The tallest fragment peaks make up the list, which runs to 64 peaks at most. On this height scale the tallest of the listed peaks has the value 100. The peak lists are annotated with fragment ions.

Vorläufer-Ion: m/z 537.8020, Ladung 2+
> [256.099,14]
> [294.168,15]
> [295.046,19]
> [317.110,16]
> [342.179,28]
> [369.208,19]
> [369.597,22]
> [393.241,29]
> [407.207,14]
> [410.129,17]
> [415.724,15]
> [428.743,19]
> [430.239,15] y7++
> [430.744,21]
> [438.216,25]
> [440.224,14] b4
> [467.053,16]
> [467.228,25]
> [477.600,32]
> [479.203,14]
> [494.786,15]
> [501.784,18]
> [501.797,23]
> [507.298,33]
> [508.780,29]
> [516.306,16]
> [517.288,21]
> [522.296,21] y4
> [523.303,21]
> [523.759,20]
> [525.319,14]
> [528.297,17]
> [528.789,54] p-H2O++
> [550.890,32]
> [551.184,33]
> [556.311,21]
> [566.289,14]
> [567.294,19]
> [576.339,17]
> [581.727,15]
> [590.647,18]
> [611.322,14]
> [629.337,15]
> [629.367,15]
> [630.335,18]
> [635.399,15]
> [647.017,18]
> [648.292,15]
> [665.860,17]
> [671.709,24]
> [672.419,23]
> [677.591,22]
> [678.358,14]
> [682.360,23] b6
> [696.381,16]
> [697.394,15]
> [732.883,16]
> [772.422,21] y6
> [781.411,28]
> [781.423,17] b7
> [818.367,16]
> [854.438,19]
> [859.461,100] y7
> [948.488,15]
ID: SKSHIEVFK
Certainty: near certain
Competing matches: none found
Mods: none
Formula: C49H79N13O14
Calculated mass: 1073.5869 Da
Precursor error: +2.3 ppm
Intensity explained: 19%
Backbone bonds with an ion: 6 of 8
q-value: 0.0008
Protein: Alpha-N-acetylgalactosaminidase (Naga, Q9QWR8)
Residues: 320-328
Measured neutral mass: 1073.589 Da

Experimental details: The material is from Mus musculus. Sample conditions: material: liver; extract: endogenous peptide extract. These peptides were analyzed without prior protease digestion. Measured on timsTOF HT.